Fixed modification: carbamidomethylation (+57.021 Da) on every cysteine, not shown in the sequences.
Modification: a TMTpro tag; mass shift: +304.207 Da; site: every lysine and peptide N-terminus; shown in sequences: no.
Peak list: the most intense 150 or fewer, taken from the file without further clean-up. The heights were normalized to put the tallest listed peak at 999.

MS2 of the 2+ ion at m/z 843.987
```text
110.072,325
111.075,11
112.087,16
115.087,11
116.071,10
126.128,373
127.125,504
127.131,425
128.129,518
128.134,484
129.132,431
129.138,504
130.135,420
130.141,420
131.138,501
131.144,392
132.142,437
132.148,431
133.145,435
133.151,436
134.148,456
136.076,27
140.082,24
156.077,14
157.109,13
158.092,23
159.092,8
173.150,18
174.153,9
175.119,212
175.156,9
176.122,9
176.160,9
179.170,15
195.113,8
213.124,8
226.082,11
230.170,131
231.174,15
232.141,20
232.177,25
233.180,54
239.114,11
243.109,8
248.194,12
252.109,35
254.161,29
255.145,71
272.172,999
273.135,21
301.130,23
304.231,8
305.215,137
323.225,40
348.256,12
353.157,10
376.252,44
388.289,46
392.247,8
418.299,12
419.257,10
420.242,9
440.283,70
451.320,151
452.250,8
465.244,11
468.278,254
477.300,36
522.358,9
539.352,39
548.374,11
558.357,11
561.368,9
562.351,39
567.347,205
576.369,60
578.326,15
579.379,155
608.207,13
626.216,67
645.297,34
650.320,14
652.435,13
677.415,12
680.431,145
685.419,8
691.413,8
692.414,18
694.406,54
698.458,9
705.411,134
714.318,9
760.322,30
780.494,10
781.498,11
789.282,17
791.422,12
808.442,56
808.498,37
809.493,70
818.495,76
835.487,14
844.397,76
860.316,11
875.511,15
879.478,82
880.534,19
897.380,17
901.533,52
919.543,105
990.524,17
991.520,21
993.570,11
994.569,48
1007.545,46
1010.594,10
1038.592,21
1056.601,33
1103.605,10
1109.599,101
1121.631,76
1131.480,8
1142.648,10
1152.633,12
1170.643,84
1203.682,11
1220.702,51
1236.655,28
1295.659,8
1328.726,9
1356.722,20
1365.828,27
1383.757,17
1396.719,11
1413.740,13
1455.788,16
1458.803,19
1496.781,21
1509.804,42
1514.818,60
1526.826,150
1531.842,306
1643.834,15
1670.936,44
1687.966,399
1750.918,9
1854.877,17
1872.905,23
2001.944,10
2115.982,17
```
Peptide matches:
1) YVLQANDQK, almost certain, 99%
Modified residues: only the fixed ones
Chemical formula: C63[13C]14H125N15[15N]4O22
Share of listed intensity explained: 63%
Bond coverage: 8 of 8
Protein: Pleckstrin homology domain-containing family A member 2 (PLEKHA2, A0A9F2W822)
Species: Python bivittatus
Annotation: tag reporter (128.129), tag reporter (127.125), tag reporter (129.138), tag reporter (131.138), tag reporter (128.134), tag reporter (134.148), tag reporter (132.142), tag reporter (133.151), tag reporter (133.145), tag reporter (132.148), tag reporter (129.132), tag reporter (127.131), tag reporter (130.141), tag reporter (130.135), tag reporter (131.144), tag reporter (126.128), b1 (468.278), b2 (567.347), y2 (579.379), y1 (451.320), b3 (680.431), intact tag (305.215), y5 (879.478), a1 (440.283), y4 (808.442), y3 (694.406), y6 (1007.545), a2 (539.352), y2-NH3 (562.351), b8 (1236.655), Imm-Y (136.076), y6-NH3 (990.524), a3 (652.435), y4-NH3 (791.422), b6 (993.570), y7-NH3 (1103.605), y2-H2O (561.368)

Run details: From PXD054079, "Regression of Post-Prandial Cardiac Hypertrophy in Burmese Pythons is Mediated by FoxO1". Derived from Python bivittatus. The enzyme used for digestion was trypsin. Instrument: Q Exactive HF-X. Processing: isotope clusters collapsed and converted to charge 1; other peaks left as measured.